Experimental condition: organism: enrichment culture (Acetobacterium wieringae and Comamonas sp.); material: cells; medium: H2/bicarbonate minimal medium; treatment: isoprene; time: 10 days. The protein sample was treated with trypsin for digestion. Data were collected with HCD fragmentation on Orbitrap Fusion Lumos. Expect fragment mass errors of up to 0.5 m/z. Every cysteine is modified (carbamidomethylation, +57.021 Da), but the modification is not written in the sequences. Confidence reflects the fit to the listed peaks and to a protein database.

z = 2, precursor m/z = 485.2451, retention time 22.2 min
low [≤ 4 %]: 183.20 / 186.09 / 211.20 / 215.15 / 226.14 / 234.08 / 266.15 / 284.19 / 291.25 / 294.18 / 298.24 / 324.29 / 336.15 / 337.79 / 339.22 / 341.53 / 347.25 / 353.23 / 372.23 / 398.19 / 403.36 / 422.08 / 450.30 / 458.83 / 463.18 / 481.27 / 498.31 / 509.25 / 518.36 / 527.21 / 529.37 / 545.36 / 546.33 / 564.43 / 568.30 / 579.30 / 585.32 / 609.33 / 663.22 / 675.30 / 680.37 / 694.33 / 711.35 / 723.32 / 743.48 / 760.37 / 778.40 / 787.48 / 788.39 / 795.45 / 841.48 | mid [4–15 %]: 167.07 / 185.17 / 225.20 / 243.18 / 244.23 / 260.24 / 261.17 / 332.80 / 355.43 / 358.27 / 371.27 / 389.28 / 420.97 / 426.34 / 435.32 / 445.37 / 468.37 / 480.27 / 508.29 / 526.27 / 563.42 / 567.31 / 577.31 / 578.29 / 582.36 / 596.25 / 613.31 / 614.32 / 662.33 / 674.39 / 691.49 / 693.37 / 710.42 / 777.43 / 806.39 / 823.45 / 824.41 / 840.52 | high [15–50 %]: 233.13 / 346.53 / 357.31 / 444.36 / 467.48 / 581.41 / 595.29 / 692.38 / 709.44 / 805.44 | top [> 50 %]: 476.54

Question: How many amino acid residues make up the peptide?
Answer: 8 residues long.

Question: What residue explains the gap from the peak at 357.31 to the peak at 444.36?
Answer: The gap amounts to 87.05; the matching residue is serine (S) at residue mass 87.03.

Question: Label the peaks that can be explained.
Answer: 260.24 y2 +IK, 357.31 y3 +P, 444.36 y4 +S, 581.41 y5 +H, 709.44 y6 +Q, 840.52 y7 +M, 420.97 y7 2+, 389.28 b3 +EMQ, 526.27 b4 +H, 613.31 b5 +S, 823.45 b7 +PI, 426.34 y4-H2O, 563.42 y5-H2O, 691.49 y6-H2O, 371.27 b3-H2O, 508.29 b4-H2O, 595.29 b5-H2O, 692.38 b6-H2O, 805.44 b7-H2O, 233.13 a2, 476.54 precursor-H2O 2+, 358.27 y3 isotope, 445.37 y4 isotope, 527.21 b4 isotope, 582.36 y5 isotope, 614.32 b5 isotope, 824.41 b7 isotope, 841.48 y7 isotope

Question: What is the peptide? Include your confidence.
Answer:
1) EMQHSPIK, firm